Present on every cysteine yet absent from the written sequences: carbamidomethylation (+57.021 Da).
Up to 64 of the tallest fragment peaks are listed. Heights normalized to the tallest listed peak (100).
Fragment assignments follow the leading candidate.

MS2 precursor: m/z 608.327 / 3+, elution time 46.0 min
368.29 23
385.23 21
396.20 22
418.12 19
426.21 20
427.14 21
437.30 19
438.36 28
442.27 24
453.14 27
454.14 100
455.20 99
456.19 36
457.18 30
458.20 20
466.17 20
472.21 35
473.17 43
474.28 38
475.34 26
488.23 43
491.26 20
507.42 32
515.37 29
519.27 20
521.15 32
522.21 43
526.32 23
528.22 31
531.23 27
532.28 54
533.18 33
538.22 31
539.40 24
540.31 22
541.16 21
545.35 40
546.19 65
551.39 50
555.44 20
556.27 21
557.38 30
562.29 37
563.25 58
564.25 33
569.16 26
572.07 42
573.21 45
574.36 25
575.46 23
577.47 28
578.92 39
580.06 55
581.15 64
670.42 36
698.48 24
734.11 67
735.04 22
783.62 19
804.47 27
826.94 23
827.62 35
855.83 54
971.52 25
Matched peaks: y7++ 385.23 | y8++ 442.27 | b10++ 528.22 | y5 555.44 | y10++ 563.25 | b11++ 577.47 | y6 or b13++ 670.42 | b7 698.48 | y13++ 734.11 | y14++ 783.62 | y15++ 826.94 | y16++ 855.83
Plausible peptides:
  LGSVNNLELNVDASHLK, very strong, 99%
Matched intensity: 18%
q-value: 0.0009
From protein: Arginase (TCDM_00553, V5C1U3)
Protein positions: 58-74
Organism: Trypanosoma cruzi
Neutral mass: 1821.959 Da
Order taken from the database: N5-L7, E8-L9, A13-K17

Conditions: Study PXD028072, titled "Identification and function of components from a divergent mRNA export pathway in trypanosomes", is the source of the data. Species sampled: Trypanosoma cruzi Dm28c. Sample details: strain: Dm28c; genotype: wild type. Cleavage enzyme: trypsin. The peptides were measured on LTQ Orbitrap XL ETD. Fragments were measured at unit resolution, so match them within 0.5 m/z.